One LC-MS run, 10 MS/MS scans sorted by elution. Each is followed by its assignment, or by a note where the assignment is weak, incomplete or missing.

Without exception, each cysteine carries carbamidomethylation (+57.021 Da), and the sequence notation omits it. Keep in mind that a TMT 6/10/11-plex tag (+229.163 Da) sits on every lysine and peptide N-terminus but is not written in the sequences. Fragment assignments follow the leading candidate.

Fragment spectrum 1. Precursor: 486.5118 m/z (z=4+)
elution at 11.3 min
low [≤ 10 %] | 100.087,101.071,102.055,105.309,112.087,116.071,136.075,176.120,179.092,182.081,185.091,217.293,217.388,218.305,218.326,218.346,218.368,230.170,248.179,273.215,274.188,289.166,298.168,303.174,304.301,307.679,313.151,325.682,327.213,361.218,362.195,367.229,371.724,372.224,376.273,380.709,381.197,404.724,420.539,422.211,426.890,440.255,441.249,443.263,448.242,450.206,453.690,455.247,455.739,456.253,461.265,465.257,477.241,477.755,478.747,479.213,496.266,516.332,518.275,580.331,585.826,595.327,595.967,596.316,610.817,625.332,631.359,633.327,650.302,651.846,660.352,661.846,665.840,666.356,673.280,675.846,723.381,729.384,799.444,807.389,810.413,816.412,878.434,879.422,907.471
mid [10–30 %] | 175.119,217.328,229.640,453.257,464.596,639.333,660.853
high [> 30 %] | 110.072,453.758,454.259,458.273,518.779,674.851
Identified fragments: y1 at 175.119, y2 at 274.188, y3 at 361.218, y4 at 458.273, y4²⁺ at 229.640, y5 at 595.327, y5²⁺ at 298.168, y6 at 666.356, y7 at 723.381, y7²⁺ at 362.195, y8 at 810.413, y9 at 907.471, b2 at 477.241, b4²⁺ at 461.265, b5²⁺ at 518.779, b7²⁺ at 610.817, b8²⁺ at 639.333, b9²⁺ at 674.851, y4-H2O at 440.255, y4-NH3 at 441.249, y5-H2O²⁺ at 289.166, b9-H2O²⁺ at 665.840, int. PS at 185.091, int. PSGA at 313.151, int. PSGAH at 450.206, imm. H at 110.072, imm. R-NH3 at 112.087, cleaved tag at 230.170, y1 isotope at 176.120
Matches:
1. SCSKDPSGAHPSVR [99%]
Precursor mass error: +4.3 ppm
From protein: KH domain-containing, RNA-binding, signal transduction-associated protein 1 (Khdrbs1, Q91V33)
Species: Rattus norvegicus
Order taken from the database: S1-C2, S3-K4

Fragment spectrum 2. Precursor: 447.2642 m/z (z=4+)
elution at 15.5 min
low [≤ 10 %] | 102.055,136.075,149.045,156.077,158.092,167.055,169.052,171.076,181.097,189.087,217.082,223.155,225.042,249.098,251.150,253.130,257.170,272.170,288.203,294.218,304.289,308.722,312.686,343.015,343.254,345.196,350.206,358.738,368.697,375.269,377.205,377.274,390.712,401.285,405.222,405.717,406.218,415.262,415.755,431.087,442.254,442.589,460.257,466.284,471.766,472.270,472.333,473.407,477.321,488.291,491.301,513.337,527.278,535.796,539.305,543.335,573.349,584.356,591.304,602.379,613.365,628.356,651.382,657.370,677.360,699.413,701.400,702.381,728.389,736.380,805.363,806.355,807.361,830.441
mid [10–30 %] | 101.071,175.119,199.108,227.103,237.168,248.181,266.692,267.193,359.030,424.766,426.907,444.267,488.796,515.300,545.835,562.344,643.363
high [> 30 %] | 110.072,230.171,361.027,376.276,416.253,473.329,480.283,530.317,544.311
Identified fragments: y1 at 376.276, y2 at 473.329, y2²⁺ at 237.168, b1²⁺ at 294.218, b2²⁺ at 358.738, b3²⁺ at 416.253, b4²⁺ at 480.283, b5²⁺ at 544.311, y3-H2O at 584.356, y7-NH3²⁺ at 527.278, y8-H2O²⁺ at 591.304, b4-NH3²⁺ at 471.766, imm. Q at 101.071, imm. E at 102.055, cleaved tag at 230.171
Matches:
1. KEDQQPEPK [99%]
Precursor mass error: +2.0 ppm
From protein: Small ArfGAP 1 (Smap1, A0ABK0L9X6)
Species: Rattus norvegicus
Order taken from the database: P6-E7

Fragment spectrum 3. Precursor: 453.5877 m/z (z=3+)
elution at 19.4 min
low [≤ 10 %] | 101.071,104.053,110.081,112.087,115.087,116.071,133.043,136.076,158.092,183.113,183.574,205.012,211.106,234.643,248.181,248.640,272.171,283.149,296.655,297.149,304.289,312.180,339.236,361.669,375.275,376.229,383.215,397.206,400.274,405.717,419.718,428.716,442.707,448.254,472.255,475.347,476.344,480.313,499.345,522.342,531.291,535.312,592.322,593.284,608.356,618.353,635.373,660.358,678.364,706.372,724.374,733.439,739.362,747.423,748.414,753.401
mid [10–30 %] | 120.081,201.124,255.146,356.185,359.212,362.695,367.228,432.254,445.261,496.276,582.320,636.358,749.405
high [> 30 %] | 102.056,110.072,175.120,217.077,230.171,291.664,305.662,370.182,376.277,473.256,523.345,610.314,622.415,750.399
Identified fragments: y1 at 376.277, y2 at 475.347, y3 at 635.373, y4 at 750.399, y5²⁺ at 432.254, b1 at 359.212, b2 at 496.276, b2²⁺ at 248.640, b4 at 724.374, b4²⁺ at 362.695, b5²⁺ at 442.707, y3-NH3 at 618.353, b4-H2O at 706.372, imm. E at 102.056, imm. H at 110.072, imm. C(cam) at 133.043, cleaved tag at 230.171
Matches:
1. EHLDCVK [99%]
Precursor mass error: -1.2 ppm
Order taken from the database: none

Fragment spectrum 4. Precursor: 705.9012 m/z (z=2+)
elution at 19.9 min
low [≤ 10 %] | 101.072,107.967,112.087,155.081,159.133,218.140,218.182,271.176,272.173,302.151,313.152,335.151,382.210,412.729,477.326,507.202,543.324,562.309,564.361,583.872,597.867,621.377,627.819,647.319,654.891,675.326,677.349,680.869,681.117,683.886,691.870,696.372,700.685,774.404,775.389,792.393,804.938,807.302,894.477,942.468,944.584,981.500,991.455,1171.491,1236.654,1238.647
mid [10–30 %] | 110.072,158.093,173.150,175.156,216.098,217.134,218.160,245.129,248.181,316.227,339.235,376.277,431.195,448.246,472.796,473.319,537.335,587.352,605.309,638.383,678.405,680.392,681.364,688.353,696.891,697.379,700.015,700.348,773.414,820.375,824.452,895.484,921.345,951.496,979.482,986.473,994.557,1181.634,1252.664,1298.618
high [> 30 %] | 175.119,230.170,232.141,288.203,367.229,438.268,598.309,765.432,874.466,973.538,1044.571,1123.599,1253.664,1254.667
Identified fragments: y1 at 175.119, y2 at 288.203, y5 at 587.352, y7 at 773.414, y8 at 874.466, y9 at 973.538, y10 at 1044.571, b1 at 367.229, b2 at 438.268, b3 at 537.335, b4 at 638.383, b6 at 824.452, b6²⁺ at 412.729, b7 at 895.484, b7²⁺ at 448.246, b8 at 994.557, b9 at 1123.599, b9²⁺ at 562.309, y1-NH3 at 158.093, y2-NH3 at 271.176, a1 at 339.235, p-H2O²⁺ at 696.891, p-NH3²⁺ at 697.379, imm. H at 110.072, imm. R-NH3 at 112.087, cleaved tag at 230.170
Matches:
1. HAVTGEAVELR [99%]
Precursor mass error: +3.5 ppm
From protein: Prostamide/prostaglandin F synthase (Prxl2b, D3ZVR7)
Species: Rattus norvegicus
Order taken from the database: G5-E6

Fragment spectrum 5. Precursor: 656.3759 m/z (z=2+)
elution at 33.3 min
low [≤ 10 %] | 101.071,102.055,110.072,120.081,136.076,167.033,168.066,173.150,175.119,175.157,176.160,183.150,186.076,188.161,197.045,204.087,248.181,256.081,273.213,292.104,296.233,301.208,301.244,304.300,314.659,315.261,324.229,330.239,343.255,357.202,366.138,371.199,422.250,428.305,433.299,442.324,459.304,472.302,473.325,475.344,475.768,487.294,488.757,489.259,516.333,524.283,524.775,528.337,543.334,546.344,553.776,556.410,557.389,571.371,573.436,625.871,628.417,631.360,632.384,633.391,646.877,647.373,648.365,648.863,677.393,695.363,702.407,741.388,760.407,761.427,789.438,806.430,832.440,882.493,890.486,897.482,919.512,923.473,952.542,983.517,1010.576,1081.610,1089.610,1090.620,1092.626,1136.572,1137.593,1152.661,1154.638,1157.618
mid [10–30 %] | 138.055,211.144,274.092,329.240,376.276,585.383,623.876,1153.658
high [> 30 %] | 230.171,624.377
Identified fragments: y1 at 376.276, y4 at 741.388, y4²⁺ at 371.199, y6 at 983.517, b1 at 329.240, b2 at 442.324, b3 at 571.371, b4 at 702.407, b5 at 789.438, y3-CH4SO at 546.344, y5-CH4SO at 806.430, y6-CH4SO at 919.512, a1 at 301.244, p-CH4SO²⁺ at 624.377, p-H2O²⁺ at 647.373, imm. E at 102.055, cleaved tag at 230.171
Matches:
1. VLEMSM[+15.9949]K [90%]
Precursor mass error: +2.2 ppm
Order taken from the database: none

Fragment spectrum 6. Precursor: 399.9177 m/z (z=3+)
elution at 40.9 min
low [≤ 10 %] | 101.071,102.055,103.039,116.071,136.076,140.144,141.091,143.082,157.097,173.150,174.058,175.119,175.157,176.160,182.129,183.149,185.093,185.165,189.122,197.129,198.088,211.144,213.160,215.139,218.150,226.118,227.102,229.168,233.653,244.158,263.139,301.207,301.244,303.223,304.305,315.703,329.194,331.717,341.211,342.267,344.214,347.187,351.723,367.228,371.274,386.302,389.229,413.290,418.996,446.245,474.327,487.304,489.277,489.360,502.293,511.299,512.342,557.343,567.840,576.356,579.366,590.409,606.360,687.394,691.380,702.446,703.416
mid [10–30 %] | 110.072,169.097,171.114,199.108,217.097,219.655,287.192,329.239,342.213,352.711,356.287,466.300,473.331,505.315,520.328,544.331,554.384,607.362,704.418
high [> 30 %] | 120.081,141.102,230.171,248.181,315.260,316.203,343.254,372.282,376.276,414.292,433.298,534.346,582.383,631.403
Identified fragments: y1 at 376.276, y2 at 489.360, b1 at 367.228, b2 at 466.300, b2²⁺ at 233.653, b5-H2O at 691.380, imm. H at 110.072, cleaved tag at 230.171
Matches:
1. HVGDALK [35%]

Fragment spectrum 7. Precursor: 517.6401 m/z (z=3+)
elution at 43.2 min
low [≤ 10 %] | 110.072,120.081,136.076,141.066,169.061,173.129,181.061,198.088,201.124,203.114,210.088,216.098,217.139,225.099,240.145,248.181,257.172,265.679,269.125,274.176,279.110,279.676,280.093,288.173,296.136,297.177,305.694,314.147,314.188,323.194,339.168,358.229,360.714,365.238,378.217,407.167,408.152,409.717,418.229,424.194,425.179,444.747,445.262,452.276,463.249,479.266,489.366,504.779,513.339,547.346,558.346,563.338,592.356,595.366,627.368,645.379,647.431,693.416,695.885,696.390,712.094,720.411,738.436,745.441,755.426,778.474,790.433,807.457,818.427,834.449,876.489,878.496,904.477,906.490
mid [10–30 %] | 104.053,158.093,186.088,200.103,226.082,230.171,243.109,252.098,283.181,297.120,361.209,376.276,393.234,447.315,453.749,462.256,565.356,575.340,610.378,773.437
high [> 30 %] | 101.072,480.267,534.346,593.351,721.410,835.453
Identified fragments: y1 at 376.276, y2 at 447.315, y3 at 534.346, y4 at 647.431, y5 at 778.474, b1 at 358.229, b2 at 445.262, b3 at 558.346, b4 at 645.379, b5 at 773.437, b6 at 904.477, b4-H2O at 627.368, b5-H2O at 755.426, a5 at 745.441, imm. Q at 101.072, imm. M at 104.053, cleaved tag at 230.171
Matches:
1. QSLSQMLSAK [99%]
Precursor mass error: +5.2 ppm
From protein: Coatomer subunit beta (Copb1, P23514)
Species: Rattus norvegicus
Order taken from the database: none

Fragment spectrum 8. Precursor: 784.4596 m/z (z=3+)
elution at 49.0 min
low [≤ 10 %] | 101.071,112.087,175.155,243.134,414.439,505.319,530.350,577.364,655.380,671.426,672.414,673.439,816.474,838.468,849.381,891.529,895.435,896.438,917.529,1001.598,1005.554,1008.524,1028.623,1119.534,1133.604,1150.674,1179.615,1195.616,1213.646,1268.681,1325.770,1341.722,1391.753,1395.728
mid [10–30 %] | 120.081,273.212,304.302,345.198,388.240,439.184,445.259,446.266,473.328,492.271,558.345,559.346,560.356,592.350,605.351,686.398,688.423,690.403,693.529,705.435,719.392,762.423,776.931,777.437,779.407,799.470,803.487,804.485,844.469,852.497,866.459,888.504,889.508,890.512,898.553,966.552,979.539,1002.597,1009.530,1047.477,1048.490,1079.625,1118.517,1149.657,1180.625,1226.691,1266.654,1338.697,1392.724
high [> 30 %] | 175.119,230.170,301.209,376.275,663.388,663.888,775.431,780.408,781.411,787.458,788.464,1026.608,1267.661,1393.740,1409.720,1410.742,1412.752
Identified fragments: y1 at 376.275, y2 at 473.328, y3 at 560.356, y4 at 688.423, y5 at 816.474, y6 at 917.529, y10 at 1325.770, y10²⁺ at 663.388, b4 at 686.398, b5 at 799.470, b6 at 898.553, b7 at 1026.608, imm. Q at 101.071, cleaved tag at 230.170, y10²⁺ isotope at 663.888
Matches:
1. LLDDLVQPPTITQQSPK [90%]
Precursor mass error: +2.4 ppm
Order taken from the database: L1-D4, P8-I11

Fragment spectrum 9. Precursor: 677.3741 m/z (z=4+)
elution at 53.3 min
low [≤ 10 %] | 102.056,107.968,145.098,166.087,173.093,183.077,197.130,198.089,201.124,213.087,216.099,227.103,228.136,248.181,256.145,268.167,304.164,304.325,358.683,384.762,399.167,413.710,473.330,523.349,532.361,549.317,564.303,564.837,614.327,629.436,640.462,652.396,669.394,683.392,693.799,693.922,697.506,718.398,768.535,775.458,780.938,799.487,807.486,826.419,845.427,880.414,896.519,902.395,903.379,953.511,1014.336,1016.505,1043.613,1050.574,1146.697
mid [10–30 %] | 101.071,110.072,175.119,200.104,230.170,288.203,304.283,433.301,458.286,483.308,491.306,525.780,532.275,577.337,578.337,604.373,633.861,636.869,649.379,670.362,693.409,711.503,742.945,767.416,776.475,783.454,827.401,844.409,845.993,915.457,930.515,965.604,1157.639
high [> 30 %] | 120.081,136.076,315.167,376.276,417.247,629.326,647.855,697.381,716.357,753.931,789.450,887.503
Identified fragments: y1 at 175.119, y2 at 304.164, y3 at 417.247, y4 at 532.275, y5 at 629.326, y5²⁺ at 315.167, y6 at 716.357, y6²⁺ at 358.683, y7 at 844.409, y8 at 915.457, y9 at 1016.505, b2 at 458.286, b4 at 670.362, b5 at 783.454, b6 at 930.515, b7 at 1043.613, b8 at 1157.639, b9²⁺ at 647.855, b10²⁺ at 697.381, b11²⁺ at 753.931, b12²⁺ at 789.450, b13²⁺ at 845.993, b14²⁺ at 896.519, y7-NH3 at 827.401, y7-H2O²⁺ at 413.710, y17-H2O²⁺ at 953.511, b12-NH3²⁺ at 780.938, b14-H2O²⁺ at 887.503, int. TA-CO at 145.098, int. TA at 173.093, int. VP at 197.130, int. QS-H2O at 198.089, int. AQ at 200.104, int. PD at 213.087, int. QS at 216.099, int. LN at 228.136, imm. Q at 101.071, imm. E at 102.056, imm. H at 110.072, imm. F at 120.081, cleaved tag at 230.170
Matches:
1. EVPDLFLNHVLALTAQSPDIER [99%]
Precursor mass error: +3.0 ppm
From protein: Nesprin-2 (Syne2, A0A8I5ZNW6)
Species: Rattus norvegicus
Order taken from the database: E1-V2, P3-D4

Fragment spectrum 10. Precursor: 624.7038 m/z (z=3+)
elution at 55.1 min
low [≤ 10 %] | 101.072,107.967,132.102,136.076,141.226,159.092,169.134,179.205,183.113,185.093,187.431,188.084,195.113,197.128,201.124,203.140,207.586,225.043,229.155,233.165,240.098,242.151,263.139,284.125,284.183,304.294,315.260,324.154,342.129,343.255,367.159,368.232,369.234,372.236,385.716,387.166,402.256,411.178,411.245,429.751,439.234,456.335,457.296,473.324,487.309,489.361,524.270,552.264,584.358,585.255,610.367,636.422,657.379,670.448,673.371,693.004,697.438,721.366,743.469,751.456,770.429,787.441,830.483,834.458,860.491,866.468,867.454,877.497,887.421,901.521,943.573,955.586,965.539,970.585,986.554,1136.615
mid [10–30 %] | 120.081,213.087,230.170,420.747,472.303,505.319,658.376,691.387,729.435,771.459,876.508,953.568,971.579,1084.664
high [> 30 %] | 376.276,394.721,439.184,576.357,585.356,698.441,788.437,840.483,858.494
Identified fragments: y1 at 376.276, y2 at 505.319, y3 at 576.357, y4 at 691.387, y5 at 788.437, y5²⁺ at 394.721, y6 at 901.521, b1 at 343.255, b2 at 472.303, b3 at 658.376, b4 at 771.459, b5 at 858.494, b6 at 971.579, b7 at 1084.664, y2-H2O at 487.309, y4-H2O at 673.371, y5-H2O at 770.429, y5-H2O²⁺ at 385.716, b5-H2O at 840.483, b6-H2O at 953.568, a1 at 315.260, a4 at 743.469, int. LS-H2O at 183.113, int. PD-CO at 185.093, int. LS at 201.124, int. PD at 213.087, int. PDA at 284.125, imm. W at 159.092, cleaved tag at 230.170
Matches:
1. LEWLSLLPDAEK [99%]
Precursor mass error: +4.6 ppm
From protein: Extended synaptotagmin-1 (Esyt1, Q9Z1X1)
Species: Rattus norvegicus
Order taken from the database: none

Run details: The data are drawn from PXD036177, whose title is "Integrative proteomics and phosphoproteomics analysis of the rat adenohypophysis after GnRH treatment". Organism: Rattus norvegicus. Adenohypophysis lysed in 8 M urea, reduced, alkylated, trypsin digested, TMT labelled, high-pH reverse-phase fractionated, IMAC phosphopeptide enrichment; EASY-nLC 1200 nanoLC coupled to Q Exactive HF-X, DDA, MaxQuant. Sample conditions: material: adenohypophysis; multiplexed conditions: negative control and GnRH (gonadorelin) treated. Enzyme used for proteolysis: trypsin. Which fragmentation method? HCD.